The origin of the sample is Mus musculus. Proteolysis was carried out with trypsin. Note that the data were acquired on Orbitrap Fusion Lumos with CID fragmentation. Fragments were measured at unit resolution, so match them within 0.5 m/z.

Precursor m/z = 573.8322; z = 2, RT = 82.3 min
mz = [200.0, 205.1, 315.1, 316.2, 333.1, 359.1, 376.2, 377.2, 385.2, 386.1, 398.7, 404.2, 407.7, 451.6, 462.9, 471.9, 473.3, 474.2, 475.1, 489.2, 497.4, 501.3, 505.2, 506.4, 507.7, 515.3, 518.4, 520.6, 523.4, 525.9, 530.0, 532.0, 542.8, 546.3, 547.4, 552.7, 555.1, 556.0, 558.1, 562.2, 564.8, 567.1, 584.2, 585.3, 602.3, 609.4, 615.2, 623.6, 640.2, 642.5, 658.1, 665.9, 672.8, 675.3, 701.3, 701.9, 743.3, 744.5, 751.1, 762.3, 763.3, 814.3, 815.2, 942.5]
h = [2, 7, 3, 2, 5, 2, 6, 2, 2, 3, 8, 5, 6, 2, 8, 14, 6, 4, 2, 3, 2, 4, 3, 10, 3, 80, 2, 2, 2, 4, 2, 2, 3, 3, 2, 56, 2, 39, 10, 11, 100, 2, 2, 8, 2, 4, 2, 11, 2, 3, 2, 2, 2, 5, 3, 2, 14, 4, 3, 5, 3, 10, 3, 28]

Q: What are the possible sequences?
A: (+229.16)-EILGTAQSV
Match probability: 0.99

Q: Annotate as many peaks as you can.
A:
205.1 y2
315.1 y3-H2O
333.1 y3
359.1 b1
386.1 y4-H2O
404.2 y4
505.2 y5
562.2 y6
564.8 p-H2O++
585.3 b3
642.5 b4
675.3 y7
743.3 b5
744.5 b5 13C
814.3 b6
815.2 b6 13C
942.5 b7

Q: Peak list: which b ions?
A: b1, b3, b4, b5, b6 and b7.

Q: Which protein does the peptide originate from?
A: Large ribosomal subunit protein uL11 (Rpl12, P35979), residues 131 to 139.

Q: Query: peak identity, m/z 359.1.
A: m/z 359.1 is b1: the first residue (E), charge 1+.

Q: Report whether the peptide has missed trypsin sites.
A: Zero missed sites.